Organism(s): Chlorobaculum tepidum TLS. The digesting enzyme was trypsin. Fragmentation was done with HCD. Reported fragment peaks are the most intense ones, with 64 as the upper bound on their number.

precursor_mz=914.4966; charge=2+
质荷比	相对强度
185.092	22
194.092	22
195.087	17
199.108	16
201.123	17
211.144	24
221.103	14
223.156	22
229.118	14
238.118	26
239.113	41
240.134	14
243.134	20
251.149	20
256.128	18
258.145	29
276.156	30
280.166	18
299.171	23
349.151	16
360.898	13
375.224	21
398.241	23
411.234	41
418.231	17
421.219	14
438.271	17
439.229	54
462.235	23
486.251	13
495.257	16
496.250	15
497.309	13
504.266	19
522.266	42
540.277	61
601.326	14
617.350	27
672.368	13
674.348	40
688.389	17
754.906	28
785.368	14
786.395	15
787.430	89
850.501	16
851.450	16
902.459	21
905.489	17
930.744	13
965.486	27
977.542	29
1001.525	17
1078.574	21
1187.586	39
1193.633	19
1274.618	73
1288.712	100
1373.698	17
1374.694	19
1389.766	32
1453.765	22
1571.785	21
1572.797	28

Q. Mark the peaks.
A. y2 (276.156), y3 (375.224), y4 (504.266), y5 (617.350), y6 (688.389), y7 (851.450), y8 (965.486), y9 (1078.574), y11 (1288.712), y12 (1389.766), b4 (439.229), b5 (540.277), b9 (977.542), b13 (1453.765), y2-18 (258.145), y4-18 (486.251), y13-18^2 (754.906), b4-18 (421.219), b5-18 (522.266), b11-18 (1193.633), a4 (411.234), precursor-18^2 (905.489), int NYA (349.151), int PILN (438.271), int LNYA (462.235), int PILNYA (672.368)

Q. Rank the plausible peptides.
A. TSLHTPILNYALEVEK
Estimated confidence: 0.99